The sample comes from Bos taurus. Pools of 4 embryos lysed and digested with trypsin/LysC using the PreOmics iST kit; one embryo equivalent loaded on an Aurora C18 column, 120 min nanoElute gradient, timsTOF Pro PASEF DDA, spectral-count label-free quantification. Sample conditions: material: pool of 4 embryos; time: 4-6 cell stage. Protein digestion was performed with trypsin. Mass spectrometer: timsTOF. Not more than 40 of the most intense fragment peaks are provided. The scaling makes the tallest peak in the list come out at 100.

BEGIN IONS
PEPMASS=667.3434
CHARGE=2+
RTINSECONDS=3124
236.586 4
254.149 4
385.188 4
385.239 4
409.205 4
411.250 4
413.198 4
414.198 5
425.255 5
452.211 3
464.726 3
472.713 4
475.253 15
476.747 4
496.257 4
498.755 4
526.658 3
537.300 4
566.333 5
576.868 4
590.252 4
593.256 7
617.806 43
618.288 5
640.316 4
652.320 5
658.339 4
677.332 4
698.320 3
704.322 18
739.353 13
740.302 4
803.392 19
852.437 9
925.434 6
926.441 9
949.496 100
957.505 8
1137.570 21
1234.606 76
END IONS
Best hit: VPGMPLSDQYVK
Est. probability: 99%
Formula: C60H96N14O18S
Calculated mass: 1332.6748 Da
Precursor error: -1.9 ppm
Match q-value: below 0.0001
Order not fixed by the main ion series: Y10-K12
Interpreted peaks: 949.50 [y8]; 1234.61 [y11]; 617.81 [y11++]; 1137.57 [y10]; 704.32 [int(PLSDQY)]; 475.25 [y8++]; 739.35 [y6]; 852.44 [y7]; 925.43 [b9]; 652.32 [y5]; 254.15 [b3]; 385.19 [b4]; 496.26 [int(PGMPL)]; 537.30 [y4]; 658.34 [prec-H2O++]; 413.20 [int(PLSD)]